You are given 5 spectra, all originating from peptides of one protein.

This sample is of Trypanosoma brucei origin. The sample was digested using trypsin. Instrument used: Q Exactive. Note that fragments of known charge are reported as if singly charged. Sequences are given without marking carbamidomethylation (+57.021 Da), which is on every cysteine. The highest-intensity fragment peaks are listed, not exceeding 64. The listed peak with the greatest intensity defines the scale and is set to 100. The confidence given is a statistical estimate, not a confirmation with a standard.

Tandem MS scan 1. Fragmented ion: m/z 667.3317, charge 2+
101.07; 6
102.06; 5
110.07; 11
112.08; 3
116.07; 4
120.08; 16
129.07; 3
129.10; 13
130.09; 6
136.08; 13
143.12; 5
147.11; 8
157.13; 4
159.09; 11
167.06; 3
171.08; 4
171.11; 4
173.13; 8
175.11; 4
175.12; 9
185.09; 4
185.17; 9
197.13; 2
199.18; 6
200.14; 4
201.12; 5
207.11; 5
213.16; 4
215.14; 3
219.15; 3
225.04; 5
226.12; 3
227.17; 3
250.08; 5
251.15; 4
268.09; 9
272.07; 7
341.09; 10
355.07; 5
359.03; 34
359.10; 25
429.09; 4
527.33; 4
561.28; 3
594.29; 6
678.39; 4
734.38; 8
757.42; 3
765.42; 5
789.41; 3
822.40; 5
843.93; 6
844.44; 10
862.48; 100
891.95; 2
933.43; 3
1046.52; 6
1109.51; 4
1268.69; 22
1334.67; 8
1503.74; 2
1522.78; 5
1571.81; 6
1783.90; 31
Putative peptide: [Gln->pyro-Glu]-QCSLPSFVERK (99%)
Peak labels:
101.07; 6 Q immonium
102.06; 5 E immonium
110.07; 11 ?
112.08; 3 ?
116.07; 4 ?
120.08; 16 F immonium
129.07; 3 ?
129.10; 13 y_1-H2O+
130.09; 6 y_1-NH3+
136.08; 13 ?
143.12; 5 ?
147.11; 8 y_1+
157.13; 4 ?
159.09; 11 ?
167.06; 3 ?
171.08; 4 ?
171.11; 4 ?
173.13; 8 ?
175.11; 4 ?
175.12; 9 ?
185.09; 4 ?
185.17; 9 ?
197.13; 2 ?
199.18; 6 ?
200.14; 4 ?
201.12; 5 ?
207.11; 5 ?
213.16; 4 ?
215.14; 3 ?
219.15; 3 ?
225.04; 5 ?
226.12; 3 ?
227.17; 3 ?
250.08; 5 ?
251.15; 4 ?
268.09; 9 ?
272.07; 7 b_2+
341.09; 10 b_3-H2O+
355.07; 5 ?
359.03; 34 ?
359.10; 25 b_3+
429.09; 4 ?
527.33; 4 ?
561.28; 3 ?
594.29; 6 b_10++
678.39; 4 y_5+
734.38; 8 ?
757.42; 3 ?
765.42; 5 y_6+
789.41; 3 ?
822.40; 5 ?
843.93; 6 ?
844.44; 10 ?
862.48; 100 y_7+
891.95; 2 ?
933.43; 3 ?
1046.52; 6 ?
1109.51; 4 ?
1268.69; 22 ?
1334.67; 8 ?
1503.74; 2 ?
1522.78; 5 ?
1571.81; 6 ?
1783.90; 31 ?

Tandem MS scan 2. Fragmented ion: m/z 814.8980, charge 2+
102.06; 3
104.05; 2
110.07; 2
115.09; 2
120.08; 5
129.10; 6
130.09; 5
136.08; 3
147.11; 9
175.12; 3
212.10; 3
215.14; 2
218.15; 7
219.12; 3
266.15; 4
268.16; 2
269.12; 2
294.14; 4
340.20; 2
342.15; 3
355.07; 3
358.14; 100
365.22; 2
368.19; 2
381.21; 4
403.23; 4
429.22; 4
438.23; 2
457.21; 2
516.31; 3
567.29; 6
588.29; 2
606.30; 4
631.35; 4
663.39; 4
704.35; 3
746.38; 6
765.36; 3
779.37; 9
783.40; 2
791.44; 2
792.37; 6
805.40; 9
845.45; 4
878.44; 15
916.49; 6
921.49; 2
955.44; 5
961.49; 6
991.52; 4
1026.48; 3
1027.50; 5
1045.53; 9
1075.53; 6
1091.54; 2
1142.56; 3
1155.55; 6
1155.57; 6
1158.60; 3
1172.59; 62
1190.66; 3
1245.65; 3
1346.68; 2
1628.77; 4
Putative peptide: [Gln->pyro-Glu]-QVM[Oxidation]VPNGVTHWYAK (99%)
Peak labels:
102.06; 3 ?
104.05; 2 M immonium
110.07; 2 H immonium
115.09; 2 ?
120.08; 5 ?
129.10; 6 y_1-H2O+
130.09; 5 y_1-NH3+
136.08; 3 Y immonium
147.11; 9 y_1+
175.12; 3 ?
212.10; 3 PN internal
215.14; 2 ?
218.15; 7 y_2+
219.12; 3 ?
266.15; 4 ?
268.16; 2 ?
269.12; 2 PNG internal
294.14; 4 b_3-CH4SO+
340.20; 2 ?
342.15; 3 ?
355.07; 3 ?
358.14; 100 b_3+
365.22; 2 ?
368.19; 2 VPNG internal
381.21; 4 y_3+
403.23; 4 ?
429.22; 4 a_4+
438.23; 2 ?
457.21; 2 b_4+
516.31; 3 ?
567.29; 6 y_4+
588.29; 2 ?
606.30; 4 PNGVTH internal
631.35; 4 ?
663.39; 4 ?
704.35; 3 y_5+
746.38; 6 ?
765.36; 3 ?
779.37; 9 ?
783.40; 2 ?
791.44; 2 ?
792.37; 6 ?
805.40; 9 y_6+
845.45; 4 ?
878.44; 15 ?
916.49; 6 ?
921.49; 2 ?
955.44; 5 ?
961.49; 6 y_8+
991.52; 4 ?
1026.48; 3 ?
1027.50; 5 ?
1045.53; 9 ?
1075.53; 6 y_9+
1091.54; 2 ?
1142.56; 3 ?
1155.55; 6 y_10-NH3+
1155.57; 6 ?
1158.60; 3 ?
1172.59; 62 y_10+
1190.66; 3 ?
1245.65; 3 ?
1346.68; 2 ?
1628.77; 4 ?

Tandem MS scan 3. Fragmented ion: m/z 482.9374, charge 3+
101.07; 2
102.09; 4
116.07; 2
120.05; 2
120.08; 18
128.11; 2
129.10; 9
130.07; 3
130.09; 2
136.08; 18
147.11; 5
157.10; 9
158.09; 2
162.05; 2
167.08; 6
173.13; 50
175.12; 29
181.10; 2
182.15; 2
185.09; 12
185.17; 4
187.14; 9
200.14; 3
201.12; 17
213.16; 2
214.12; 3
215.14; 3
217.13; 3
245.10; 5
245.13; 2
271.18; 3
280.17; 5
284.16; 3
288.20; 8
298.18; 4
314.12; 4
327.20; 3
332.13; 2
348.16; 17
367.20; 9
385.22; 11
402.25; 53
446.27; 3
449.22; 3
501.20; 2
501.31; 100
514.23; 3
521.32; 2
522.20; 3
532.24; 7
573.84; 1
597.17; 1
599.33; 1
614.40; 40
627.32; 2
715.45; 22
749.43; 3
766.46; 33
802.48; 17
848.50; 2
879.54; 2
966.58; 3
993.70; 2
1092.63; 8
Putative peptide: SLM[Oxidation]PSLSTLVNLR (99%)
Peak labels:
101.07; 2 ?
102.09; 4 ?
116.07; 2 ?
120.05; 2 ?
120.08; 18 ?
128.11; 2 ?
129.10; 9 ?
130.07; 3 ?
130.09; 2 ?
136.08; 18 ?
147.11; 5 ?
157.10; 9 PS-CO internal
158.09; 2 y_1-NH3+
162.05; 2 ?
167.08; 6 PS-H2O internal
173.13; 50 a_2+
175.12; 29 y_1+
181.10; 2 ?
182.15; 2 ?
185.09; 12 PS internal
185.17; 4 LV-CO internal
187.14; 9 TL-CO internal
200.14; 3 ?
201.12; 17 b_2+
213.16; 2 LV internal
214.12; 3 VN internal
215.14; 3 TL internal
217.13; 3 ?
245.10; 5 M[Oxidation]P internal
245.13; 2 ?
271.18; 3 y_2-NH3+
280.17; 5 PSL-H2O internal
284.16; 3 b_3-CH4SO+
288.20; 8 y_2+
298.18; 4 PSL internal
314.12; 4 M[Oxidation]PS-H2O internal
327.20; 3 LVN internal
332.13; 2 M[Oxidation]PS internal
348.16; 17 b_3+
367.20; 9 ?
385.22; 11 y_3-NH3+
402.25; 53 y_3+
446.27; 3 ?
449.22; 3 ?
501.20; 2 ?
501.31; 100 y_4+
514.23; 3 b_5-H2O+
521.32; 2 ?
522.20; 3 ?
532.24; 7 b_5+
573.84; 1 ?
597.17; 1 ?
599.33; 1 ?
614.40; 40 y_5+
627.32; 2 b_6-H2O+
715.45; 22 y_6+
749.43; 3 ?
766.46; 33 ?
802.48; 17 y_7+
848.50; 2 ?
879.54; 2 ?
966.58; 3 ?
993.70; 2 ?
1092.63; 8 ?

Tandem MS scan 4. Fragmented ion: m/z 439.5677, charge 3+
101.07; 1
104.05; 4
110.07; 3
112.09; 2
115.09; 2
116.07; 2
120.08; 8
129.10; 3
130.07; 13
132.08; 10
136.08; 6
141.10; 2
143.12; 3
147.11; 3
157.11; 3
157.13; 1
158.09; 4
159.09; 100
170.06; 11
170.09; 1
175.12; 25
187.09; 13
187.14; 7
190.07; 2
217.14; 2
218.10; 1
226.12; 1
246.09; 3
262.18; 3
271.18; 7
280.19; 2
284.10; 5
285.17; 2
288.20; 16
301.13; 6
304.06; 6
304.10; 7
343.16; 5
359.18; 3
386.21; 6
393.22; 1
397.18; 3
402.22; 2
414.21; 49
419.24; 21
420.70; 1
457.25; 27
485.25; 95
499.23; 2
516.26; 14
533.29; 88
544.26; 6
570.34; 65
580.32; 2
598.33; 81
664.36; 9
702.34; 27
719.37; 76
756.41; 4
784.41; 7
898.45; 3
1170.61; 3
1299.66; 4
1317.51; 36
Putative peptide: RGAEALWNMLR (99%)
Peak labels:
101.07; 1 ?
104.05; 4 M immonium
110.07; 3 ?
112.09; 2 R-NH3 immonium
115.09; 2 ?
116.07; 2 ?
120.08; 8 ?
129.10; 3 ?
130.07; 13 ?
132.08; 10 ?
136.08; 6 ?
141.10; 2 ?
143.12; 3 ?
147.11; 3 ?
157.11; 3 y_1-H2O+
157.13; 1 ?
158.09; 4 y_1-NH3+
159.09; 100 W immonium
170.06; 11 ?
170.09; 1 ?
175.12; 25 y_1+
187.09; 13 ?
187.14; 7 ?
190.07; 2 ?
217.14; 2 ?
218.10; 1 NM-CO internal
226.12; 1 ?
246.09; 3 NM internal
262.18; 3 ?
271.18; 7 y_2-NH3+
280.19; 2 ?
284.10; 5 ?
285.17; 2 b_3+
288.20; 16 y_2+
301.13; 6 WN internal
304.06; 6 ?
304.10; 7 ?
343.16; 5 ?
359.18; 3 NML internal
386.21; 6 a_4+
393.22; 1 ?
397.18; 3 b_4-NH3+
402.22; 2 y_3-NH3+
414.21; 49 b_4+
419.24; 21 y_3+
420.70; 1 ?
457.25; 27 a_5+
485.25; 95 b_5+
499.23; 2 ?
516.26; 14 y_4-NH3+
533.29; 88 y_4+
544.26; 6 ?
570.34; 65 a_6+
580.32; 2 b_6-H2O+
598.33; 81 b_6+
664.36; 9 ?
702.34; 27 y_5-NH3+
719.37; 76 y_5+
756.41; 4 a_7+
784.41; 7 b_7+
898.45; 3 b_8+
1170.61; 3 ?
1299.66; 4 ?
1317.51; 36 ?

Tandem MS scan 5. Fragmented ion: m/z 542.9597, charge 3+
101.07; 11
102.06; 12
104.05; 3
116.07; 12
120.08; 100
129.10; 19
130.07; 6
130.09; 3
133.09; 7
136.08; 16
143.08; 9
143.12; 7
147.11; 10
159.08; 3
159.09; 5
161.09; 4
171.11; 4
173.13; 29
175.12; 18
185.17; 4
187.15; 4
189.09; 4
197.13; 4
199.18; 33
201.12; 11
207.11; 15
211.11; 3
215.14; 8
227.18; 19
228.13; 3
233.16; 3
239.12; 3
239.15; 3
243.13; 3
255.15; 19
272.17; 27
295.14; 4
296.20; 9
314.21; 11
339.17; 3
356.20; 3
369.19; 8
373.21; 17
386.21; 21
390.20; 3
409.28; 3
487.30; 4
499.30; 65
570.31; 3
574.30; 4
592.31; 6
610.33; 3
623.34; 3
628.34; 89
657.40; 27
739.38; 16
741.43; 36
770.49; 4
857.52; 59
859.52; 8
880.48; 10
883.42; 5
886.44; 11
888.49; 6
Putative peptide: STQKFFFLELNPR (99%)
Peak labels:
101.07; 11 Q immonium
102.06; 12 E immonium
104.05; 3 ?
116.07; 12 ?
120.08; 100 F immonium
129.10; 19 ?
130.07; 6 ?
130.09; 3 ?
133.09; 7 ?
136.08; 16 ?
143.08; 9 ?
143.12; 7 ?
147.11; 10 ?
159.08; 3 ?
159.09; 5 ?
161.09; 4 a_2+
171.11; 4 ?
173.13; 29 ?
175.12; 18 y_1+
185.17; 4 ?
187.15; 4 ?
189.09; 4 b_2+
197.13; 4 ?
199.18; 33 ?
201.12; 11 ?
207.11; 15 ?
211.11; 3 ?
215.14; 8 LE-CO internal
227.18; 19 ?
228.13; 3 LN internal
233.16; 3 ?
239.12; 3 ?
239.15; 3 ?
243.13; 3 LE internal
255.15; 19 y_2-NH3+
272.17; 27 y_2+
295.14; 4 FF internal
296.20; 9 ?
314.21; 11 ?
339.17; 3 ?
356.20; 3 ?
369.19; 8 y_3-NH3+
373.21; 17 ?
386.21; 21 y_3+
390.20; 3 FLE internal
409.28; 3 ?
487.30; 4 ?
499.30; 65 y_4+
570.31; 3 KFFF internal
574.30; 4 b_5-H2O+
592.31; 6 b_5+
610.33; 3 y_5-H2O+
623.34; 3 ?
628.34; 89 y_5+
657.40; 27 ?
739.38; 16 b_6+
741.43; 36 y_6+
770.49; 4 ?
857.52; 59 ?
859.52; 8 ?
880.48; 10 ?
883.42; 5 ?
886.44; 11 b_7+
888.49; 6 y_7+

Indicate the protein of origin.
Acetyl-CoA carboxylase, putative (Tb08.10K10.720, Q57YR7).